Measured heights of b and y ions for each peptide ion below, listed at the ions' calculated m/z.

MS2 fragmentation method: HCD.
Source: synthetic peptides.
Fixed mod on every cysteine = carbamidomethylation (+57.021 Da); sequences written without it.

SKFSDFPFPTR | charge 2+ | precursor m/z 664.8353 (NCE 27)
175.12		4 <y1>
216.13		54 <b2>
276.17		2 <y2>
363.20		22 <b3>
373.22		14 <y3>
450.23		5 <b4>
520.29		5 <y4>
557.27		2 <y9^2+>
565.26		23 <b5>
617.34		58 <y5>
621.32		11 <y10^2+>
712.33		15 <b6>
764.41		50 <y6>
809.38		2 <b7>
879.44		18 <y7>
956.45		5 <b8>
966.47		52 <y8>
1113.54		100 <y9>
1154.55		2 <b10>

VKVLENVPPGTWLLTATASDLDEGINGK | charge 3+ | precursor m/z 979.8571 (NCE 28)
204.13		29 <y2>
318.18		80 <y3>
488.28		57 <y5>
617.33		44 <y6>
660.87		32 <b12^2+>
683.41		39 <b6>
732.35		29 <y7>
773.95		30 <b14^2+>
782.48		92 <b7>
845.44		45 <y8>
960.46		53 <y9>
1047.50		92 <y10>
1078.55		31 <y21^2+>
1118.53		71 <y11>
1219.58		100 <y12>
1290.62		61 <y13>
1320.73		33 <b12>
1355.70		21 <y26^2+>
1391.66		44 <y14>

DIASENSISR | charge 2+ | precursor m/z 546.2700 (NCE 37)
175.12		9 <y1>
229.12		46 <b2>
262.15		10 <y2>
300.16		7 <b3>
353.18		1 <y6^2+>
375.24		5 <y3>
387.19		1 <b4>
396.70		1 <y7^2+>
462.27		10 <y4>
576.31		28 <y5>
705.35		20 <y6>
792.38		59 <y7>
863.42		100 <y8>

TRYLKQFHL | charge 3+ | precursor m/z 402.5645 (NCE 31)
132.10		31 <y1>
258.16		77 <b2>
269.16		100 <y2>
395.73		13 <b6^2+>
416.23		21 <y3>
421.22		97 <b3>
469.27		9 <b7^2+>
534.30		60 <b4>
537.80		29 <b8^2+>
544.29		17 <y4>
662.40		41 <b5>
672.38		13 <y5>
790.46		11 <b6>
937.53		4 <b7>

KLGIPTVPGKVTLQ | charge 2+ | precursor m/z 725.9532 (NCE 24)
147.08		40 <y1>
242.19		5 <b2>
260.16		32 <y2>
361.21		8 <y3>
412.29		88 <b4>
520.31		9 <y10^2+>
545.85		4 <b11^2+>
596.38		28 <b12^2+>
652.92		34 <b13^2+>
661.91		7 <y13^2+>
709.46		51 <b7>
742.45		54 <y7>
1039.61		100 <y10>
1090.70		7 <b11>
1191.75		4 <b12>

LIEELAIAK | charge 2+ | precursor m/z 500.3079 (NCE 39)
147.11		44 <y1>
218.15		95 <y2>
227.18		43 <b2>
331.23		64 <y3>
356.22		4 <b3>
402.27		53 <y4>
485.26		12 <b4>
515.36		38 <y5>
644.40		31 <y6>
669.38		4 <b6>
773.44		100 <y7>
886.52		17 <y8>